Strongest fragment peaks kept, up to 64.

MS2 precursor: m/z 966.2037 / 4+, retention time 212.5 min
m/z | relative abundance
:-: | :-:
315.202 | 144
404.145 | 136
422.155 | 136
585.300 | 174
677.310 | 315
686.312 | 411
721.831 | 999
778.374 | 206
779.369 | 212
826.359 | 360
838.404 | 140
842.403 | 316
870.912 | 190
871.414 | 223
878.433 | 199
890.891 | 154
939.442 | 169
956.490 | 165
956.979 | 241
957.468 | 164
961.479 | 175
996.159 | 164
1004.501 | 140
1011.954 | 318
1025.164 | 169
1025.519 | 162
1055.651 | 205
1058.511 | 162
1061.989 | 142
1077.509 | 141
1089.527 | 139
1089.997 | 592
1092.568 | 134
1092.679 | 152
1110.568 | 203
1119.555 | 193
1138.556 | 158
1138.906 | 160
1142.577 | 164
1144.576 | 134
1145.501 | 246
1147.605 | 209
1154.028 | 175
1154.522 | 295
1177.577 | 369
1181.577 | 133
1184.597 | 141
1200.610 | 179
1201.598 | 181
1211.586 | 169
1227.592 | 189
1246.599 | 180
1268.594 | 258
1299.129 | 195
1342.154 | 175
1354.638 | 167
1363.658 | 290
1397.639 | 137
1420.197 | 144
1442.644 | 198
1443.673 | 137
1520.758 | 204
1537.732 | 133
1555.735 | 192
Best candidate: SSISHYHETLSEALQGVELEFSGYEM(+15.99)EFKSDAPK
ID confidence: 90%
Elemental formula: C170H253N41O60S; Monoisotopic mass: 3860.7727 Da; Backbone bonds with an ion: 9 of 33; From protein: Transmembrane 9 superfamily member (TM9SF3, Q9VRN1); Position in protein: 74-107; Residues the ladder does not order: S1-E12, E18-L19, E20-E25, M26-D31, A32-K34
What each peak is: y3+ (315.202) | b12-H2O++ (677.310) | b12++ (686.312) | b13++ (721.831) | b14++ (778.374) | b15++ (842.403) | b16++ (870.912) | b16++ M+1 (871.414) | y15++ (890.891) | y9-CH4SO+ (1004.501) | y17++ (1011.954) | y19++ (1089.997) | y20++ (1154.028) | y20++ M+1 (1154.522) | b25++ (1397.639) | b13+ (1442.644) | b14-H2O+ (1537.732) | b14+ (1555.735)

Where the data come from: This one is from Drosophila melanogaster. Experimental condition: strain: S2R+; material: cells; genotype: control knockdown (lacZ dsRNA). Proteins were digested with trypsin. The spectra come from Q Exactive Plus, and fragmentation was by HCD.